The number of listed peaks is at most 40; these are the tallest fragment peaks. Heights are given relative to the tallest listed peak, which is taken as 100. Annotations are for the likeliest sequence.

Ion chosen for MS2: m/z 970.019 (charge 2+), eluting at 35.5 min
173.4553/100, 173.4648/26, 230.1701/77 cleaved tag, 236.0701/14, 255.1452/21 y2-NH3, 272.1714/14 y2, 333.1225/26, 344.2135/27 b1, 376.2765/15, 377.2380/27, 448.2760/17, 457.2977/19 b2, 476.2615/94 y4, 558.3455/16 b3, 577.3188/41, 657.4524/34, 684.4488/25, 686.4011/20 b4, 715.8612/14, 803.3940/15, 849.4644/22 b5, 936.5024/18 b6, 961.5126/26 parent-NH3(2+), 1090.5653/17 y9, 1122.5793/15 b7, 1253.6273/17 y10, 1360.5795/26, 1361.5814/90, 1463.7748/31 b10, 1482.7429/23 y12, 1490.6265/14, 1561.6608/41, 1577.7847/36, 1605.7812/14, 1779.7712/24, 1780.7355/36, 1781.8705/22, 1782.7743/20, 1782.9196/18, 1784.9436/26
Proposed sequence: [+229.1629]-NLTQYSWLLDGFPR (secure)
Modified residues: a TMT 6/10/11-plex tag on the N-terminus; Elemental formula: C88[13C]4H136N21[15N]O24; Monoisotopic mass: 1938.0202 Da; Matched intensity: 39%; Backbone bonds with an ion: 9 of 13; Source protein: GTP:AMP phosphotransferase AK3, mitochondrial (AK3, Q9UIJ7); Residues: 81-94; Residues the ladder does not order: L8-D10, G11-F12, P13-R14

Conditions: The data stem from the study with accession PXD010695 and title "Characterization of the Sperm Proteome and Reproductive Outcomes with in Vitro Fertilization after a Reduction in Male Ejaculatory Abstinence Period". Source species: Homo sapiens. The sample: material: sperm from semen; clinical group: normal. The protein sample was treated with trypsin for digestion. The measurements used Orbitrap Fusion as the mass spectrometer and HCD for fragmentation.